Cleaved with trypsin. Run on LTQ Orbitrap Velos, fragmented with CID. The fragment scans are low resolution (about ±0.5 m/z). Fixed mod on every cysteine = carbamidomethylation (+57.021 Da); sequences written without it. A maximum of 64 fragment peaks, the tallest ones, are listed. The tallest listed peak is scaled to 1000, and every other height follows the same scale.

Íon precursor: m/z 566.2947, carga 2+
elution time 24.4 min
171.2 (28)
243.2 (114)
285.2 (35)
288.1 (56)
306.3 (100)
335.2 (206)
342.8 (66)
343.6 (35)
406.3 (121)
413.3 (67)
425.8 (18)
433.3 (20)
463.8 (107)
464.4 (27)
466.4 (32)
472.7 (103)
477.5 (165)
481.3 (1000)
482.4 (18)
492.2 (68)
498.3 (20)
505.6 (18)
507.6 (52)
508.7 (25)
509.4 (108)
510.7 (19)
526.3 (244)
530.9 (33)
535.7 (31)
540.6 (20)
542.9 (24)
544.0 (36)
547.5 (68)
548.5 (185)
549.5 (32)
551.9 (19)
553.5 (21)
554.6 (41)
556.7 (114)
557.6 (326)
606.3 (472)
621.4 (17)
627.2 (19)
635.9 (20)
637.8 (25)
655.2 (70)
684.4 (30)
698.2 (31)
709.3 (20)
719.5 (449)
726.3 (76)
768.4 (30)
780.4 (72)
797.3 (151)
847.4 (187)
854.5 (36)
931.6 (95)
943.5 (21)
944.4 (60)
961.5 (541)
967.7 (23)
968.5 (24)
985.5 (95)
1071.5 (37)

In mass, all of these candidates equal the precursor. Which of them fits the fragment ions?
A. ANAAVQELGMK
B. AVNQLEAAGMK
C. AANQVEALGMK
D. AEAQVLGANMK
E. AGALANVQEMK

Candidate B. b and y ions matched: 6 for A, 18 for B, 6 for C, 5 for D and 6 for E.

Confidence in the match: 99%
Peak labels: b2 = 171.2 | b3 = 285.2 | y3 = 335.2 | y4 = 406.3 | b4 = 413.3 | y5 = 477.5 | y9^2+ = 481.3 | a5 = 498.3 | b5-17 = 509.4 | b5 = 526.3 | y10^2+ = 530.9 | precursor-18^2+ = 557.6 | y6 = 606.3 | b6 = 655.2 | b7-17 = 709.3 | y7 = 719.5 | b7 = 726.3 | b8-17 = 780.4 | b8 = 797.3 | y8 = 847.4 | b9 = 854.5 | y9-18 = 943.5 | y9-17 = 944.4 | y9 = 961.5 | b10-17 = 968.5 | b10 = 985.5